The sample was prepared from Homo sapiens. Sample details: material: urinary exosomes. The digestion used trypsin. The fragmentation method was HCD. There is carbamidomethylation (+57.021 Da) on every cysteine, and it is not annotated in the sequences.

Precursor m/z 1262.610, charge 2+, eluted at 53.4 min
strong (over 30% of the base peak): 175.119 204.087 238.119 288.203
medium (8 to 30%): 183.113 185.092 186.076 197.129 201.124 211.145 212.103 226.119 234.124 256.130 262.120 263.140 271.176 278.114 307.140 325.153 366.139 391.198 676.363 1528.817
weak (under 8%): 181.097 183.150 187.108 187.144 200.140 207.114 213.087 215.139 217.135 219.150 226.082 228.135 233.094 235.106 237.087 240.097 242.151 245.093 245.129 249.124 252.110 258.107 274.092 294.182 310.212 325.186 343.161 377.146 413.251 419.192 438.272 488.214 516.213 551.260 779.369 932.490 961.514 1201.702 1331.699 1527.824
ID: PSAYNFDN[+0.9840]SPVLQEWVTATDIR
Confidence: tentative
Other contenders: PSAYNFDNSPVLQEWVTATDIR via the M+1 peak [doubtful]; PSAYN[+0.9840]FDNSPVLQEWVTATDIR [doubtful]
Source protein: Laminin subunit gamma-1 (LAMC1, P11047)
Taxon: Homo sapiens
Peak assignments, taking the likeliest candidate: 288.203 [y2], 175.119 [y1], 238.119 [b3-H2O], 256.130 [b3], 185.092 [b2], 197.129 [internal PV], 278.114 [internal YN], 391.198 [a4], 271.176 [y2-NH3], 201.124 [internal VT], 262.120 [internal NF], 676.363 [y6], 1528.817 [y13 iso1], 234.124 [internal NF-CO], 183.113 [internal VT-H2O], 419.192 [b4], 377.146 [internal NFD], 516.213 [b5-NH3], 961.514 [y8], 1331.699 [y11], 207.114 [internal AY-CO], 240.097 [internal QE-H2O], 242.151 [internal LQ], 228.135 [a3], 1527.824 [y13], 258.107 [internal QE], 235.106 [internal AY], 310.212 [internal PVL], 438.272 [internal PVLQ]